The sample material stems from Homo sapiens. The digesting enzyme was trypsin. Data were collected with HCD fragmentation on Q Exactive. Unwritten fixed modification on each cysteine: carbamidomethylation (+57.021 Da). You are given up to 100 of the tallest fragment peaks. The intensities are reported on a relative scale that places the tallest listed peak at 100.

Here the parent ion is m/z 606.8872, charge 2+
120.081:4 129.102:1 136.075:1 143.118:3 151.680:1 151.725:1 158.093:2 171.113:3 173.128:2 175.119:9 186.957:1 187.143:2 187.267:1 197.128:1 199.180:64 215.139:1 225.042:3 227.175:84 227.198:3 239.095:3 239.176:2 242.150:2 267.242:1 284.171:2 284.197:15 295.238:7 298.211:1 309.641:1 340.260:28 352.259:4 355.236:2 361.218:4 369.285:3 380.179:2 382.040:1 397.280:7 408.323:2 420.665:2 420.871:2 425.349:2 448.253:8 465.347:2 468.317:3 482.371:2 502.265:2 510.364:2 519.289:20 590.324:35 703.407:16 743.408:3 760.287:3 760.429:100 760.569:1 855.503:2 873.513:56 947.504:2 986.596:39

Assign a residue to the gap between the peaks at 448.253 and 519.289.
It works out to 71.036, which fits alanine (A) (residue mass 71.037).

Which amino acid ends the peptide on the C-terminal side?
That is arginine (R).

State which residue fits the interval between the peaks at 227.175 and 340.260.
Difference 113.085, in line with leucine or isoleucine (L/I) (residue mass 113.084).

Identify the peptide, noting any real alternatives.
* LLLLGLAASSVR: 99%

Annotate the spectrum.
ion	m/z
y1	175.119
y3	361.218
y4	448.253
y5	519.289
y6	590.324
y7	703.407
y8	760.429
y9	873.513
y10	986.596
b2	227.175
b3	340.260
b5	510.364
y1-NH3	158.093
y5-NH3	502.265
y8-NH3	743.408
y9-H2O	855.503
a2	199.180
a5	482.371
internal LG-CO	143.118
internal LG	171.113
internal GLA	242.150
internal LLG	284.197
internal LGLA	355.236
internal LLLG	397.280

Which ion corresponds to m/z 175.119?
m/z 175.119: y1, the last residue (R), charge 1+.

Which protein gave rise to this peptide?
Solute carrier family 15 member 3 (SLC15A3, Q8IY34), residues 165 to 176.

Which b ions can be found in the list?
b2, b3 and b5.

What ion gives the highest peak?
m/z 760.429 is labelled y8, which refers to the last 8 residues (GLAASSVR), charge 1+.